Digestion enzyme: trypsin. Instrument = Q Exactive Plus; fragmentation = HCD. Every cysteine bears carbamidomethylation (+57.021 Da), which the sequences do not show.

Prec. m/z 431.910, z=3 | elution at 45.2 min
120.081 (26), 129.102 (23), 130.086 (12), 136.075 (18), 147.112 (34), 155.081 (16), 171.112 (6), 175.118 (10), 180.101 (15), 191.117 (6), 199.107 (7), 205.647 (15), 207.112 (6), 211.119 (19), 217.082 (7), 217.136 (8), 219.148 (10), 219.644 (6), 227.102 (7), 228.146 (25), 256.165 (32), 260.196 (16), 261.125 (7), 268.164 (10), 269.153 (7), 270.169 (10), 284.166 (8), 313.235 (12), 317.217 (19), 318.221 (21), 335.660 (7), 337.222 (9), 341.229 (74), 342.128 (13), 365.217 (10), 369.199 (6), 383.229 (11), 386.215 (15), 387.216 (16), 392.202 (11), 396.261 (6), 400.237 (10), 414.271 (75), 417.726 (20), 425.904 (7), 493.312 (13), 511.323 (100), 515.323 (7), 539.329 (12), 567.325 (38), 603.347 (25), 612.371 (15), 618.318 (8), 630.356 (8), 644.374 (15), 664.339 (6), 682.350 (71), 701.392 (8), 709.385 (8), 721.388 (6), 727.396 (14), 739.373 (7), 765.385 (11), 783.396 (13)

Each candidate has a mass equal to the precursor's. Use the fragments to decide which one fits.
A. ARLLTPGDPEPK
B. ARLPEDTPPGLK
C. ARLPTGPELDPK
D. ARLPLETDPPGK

The answer is ARLPEDTPPGLK, option B. Match counts for b and y ions: 4 for A, 16 for B, 7 for C and 4 for D.

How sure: 99%
Identified fragments: y1 (147.112); y2 (260.196); y3 (317.217); y4 (414.271); y5 (511.323); y5(2+) (256.165); y6 (612.371); y7 (727.396); b2 (228.146); b3 (341.229); b4(2+) (219.644); b5 (567.325); b5(2+) (284.166); b6 (682.350); b7 (783.396); b7(2+) (392.202); y1-H2O (129.102); y1-NH3 (130.086); y4-H2O (396.261); y7-H2O (709.385); b2-NH3 (211.119); b6-H2O (664.339); b7-H2O (765.385); a3 (313.235); a5 (539.329); p-H2O(3+) (425.904); int PG (155.081); int GL (171.112); int TP (199.107); int DT (217.082); int PE (227.102); int PGL (268.164); int PED (342.128); int PPGL (365.217)